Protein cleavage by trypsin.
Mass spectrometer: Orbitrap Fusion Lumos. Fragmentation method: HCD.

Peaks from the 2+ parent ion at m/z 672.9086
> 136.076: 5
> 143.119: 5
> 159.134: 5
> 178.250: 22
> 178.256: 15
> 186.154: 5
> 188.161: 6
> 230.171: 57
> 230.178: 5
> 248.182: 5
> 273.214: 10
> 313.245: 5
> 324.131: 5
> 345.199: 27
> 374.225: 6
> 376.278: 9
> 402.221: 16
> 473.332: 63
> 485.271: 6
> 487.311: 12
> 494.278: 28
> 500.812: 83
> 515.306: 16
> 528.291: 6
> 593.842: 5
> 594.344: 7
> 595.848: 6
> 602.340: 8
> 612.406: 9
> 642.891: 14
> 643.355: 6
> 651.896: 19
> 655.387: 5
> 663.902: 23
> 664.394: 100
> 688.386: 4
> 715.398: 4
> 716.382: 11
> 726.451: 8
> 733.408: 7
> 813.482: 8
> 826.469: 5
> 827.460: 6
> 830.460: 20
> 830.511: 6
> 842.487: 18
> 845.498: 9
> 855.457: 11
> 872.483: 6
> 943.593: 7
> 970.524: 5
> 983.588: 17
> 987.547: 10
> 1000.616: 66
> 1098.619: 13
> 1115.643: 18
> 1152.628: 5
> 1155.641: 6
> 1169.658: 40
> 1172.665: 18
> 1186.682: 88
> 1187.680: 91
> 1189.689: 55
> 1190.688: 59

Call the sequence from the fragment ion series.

The neutral mass calculated from the precursor m/z 672.9086 and charge 2+ is 1343.803 Da.

Here is the y series, read from the C-terminus and starting from water plus a proton (19.018):
y1 376.278: +357.260 = K(+229.16)
y2 473.332: +97.054 = P
y 830.511: +357.179 = an unresolved gap
y 943.593: +113.082 = L/I
y 1000.616: +57.023 = G
The last y ion falls 344.19 short of MH+, which corresponds to D with the terminal +229.16

b ladder from the N-terminus, baseline proton = 1.007:
b1 345.199: +344.192 = D with the terminal +229.16
b2 402.221: +57.022 = G
b3 515.306: +113.085 = L/I
b4 602.340: +87.034 = S
b5 716.382: +114.042 = N
b6 872.483: +156.101 = R
The whole peptide (MH+ - H2O) lies 454.32 above the last b ion, matching a gap that may be K(+229.16) + P (this step gives no order)

It matches [+229.1629]-DGLSNRPK[+229.1629], which is 1343.793 Da by calculation. Note that the steps do not separate L from I.

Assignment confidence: high
Annotated peaks: 376.278 = y1+, 473.332 = y2+, 830.511 = y5+, 943.593 = y6+, 1000.616 = y7+, 500.812 = y7++, 345.199 = b1+, 402.221 = b2+, 515.306 = b3+, 602.340 = b4+, 716.382 = b5+, 872.483 = b6+, 485.271 = b7++, 612.406 = y3-NH3+, 726.451 = y4-NH3+, 813.482 = y5-NH3+, 983.588 = y7-NH3+, 855.457 = b6-NH3+, 374.225 = a2+, 487.311 = a3+, 688.386 = a5+, 663.902 = p-H2O++, 664.394 = p-NH3++, 230.171 = whole tag